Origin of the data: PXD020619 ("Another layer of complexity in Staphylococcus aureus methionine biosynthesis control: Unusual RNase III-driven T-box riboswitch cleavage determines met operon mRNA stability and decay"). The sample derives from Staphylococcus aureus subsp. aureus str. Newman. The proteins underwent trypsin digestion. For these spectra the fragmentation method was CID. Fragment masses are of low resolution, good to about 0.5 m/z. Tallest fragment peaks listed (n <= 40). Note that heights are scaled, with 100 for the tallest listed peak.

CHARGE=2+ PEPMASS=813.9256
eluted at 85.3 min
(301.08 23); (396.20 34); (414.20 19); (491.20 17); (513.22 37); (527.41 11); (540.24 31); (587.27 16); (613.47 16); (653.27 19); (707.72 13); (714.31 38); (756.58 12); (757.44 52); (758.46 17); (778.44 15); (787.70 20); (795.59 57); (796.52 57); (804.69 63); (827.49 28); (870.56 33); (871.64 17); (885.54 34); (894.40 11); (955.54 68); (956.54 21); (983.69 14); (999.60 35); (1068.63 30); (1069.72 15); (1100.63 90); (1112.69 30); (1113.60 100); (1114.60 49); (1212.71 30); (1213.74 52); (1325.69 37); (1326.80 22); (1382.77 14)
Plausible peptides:
#1 EANVITNAPILNDSR | 90%
Mods: none; Bonds covered: 6 of 14; Source protein: Capsular polysaccharide biosynthesis protein CapI (capI, A0A0H3KA17); Taxon: Staphylococcus aureus; Measured neutral mass: 1625.837 Da; Stretches of unproven order: E1-A2, N3-V4, A8-L11, N12-R15
Explained peaks:
(301.08 23) <unassigned>; (396.20 34) <b4-H2O>; (414.20 19) <b4>; (491.20 17) <y4>; (513.22 37) <unassigned>; (527.41 11) <b5>; (540.24 31) <unassigned>; (587.27 16) <y5-NH3>; (613.47 16) <unassigned>; (653.27 19) <unassigned>; (707.72 13) <unassigned>; (714.31 38) <y13²⁺>; (756.58 12) <unassigned>; (757.44 52) <unassigned>; (758.46 17) <unassigned>; (778.44 15) <unassigned>; (787.70 20) <unassigned>; (795.59 57) <unassigned>; (796.52 57) <unassigned>; (804.69 63) <p-H2O²⁺>; (827.49 28) <unassigned>; (870.56 33) <unassigned>; (871.64 17) <unassigned>; (885.54 34) <y8>; (894.40 11) <unassigned>; (955.54 68) <unassigned>; (956.54 21) <unassigned>; (983.69 14) <unassigned>; (999.60 35) <y9>; (1068.63 30) <unassigned>; (1069.72 15) <unassigned>; (1100.63 90) <y10>; (1112.69 30) <unassigned>; (1113.60 100) <unassigned>; (1114.60 49) <unassigned>; (1212.71 30) <unassigned>; (1213.74 52) <y11>; (1325.69 37) <unassigned>; (1326.80 22) <unassigned>; (1382.77 14) <unassigned>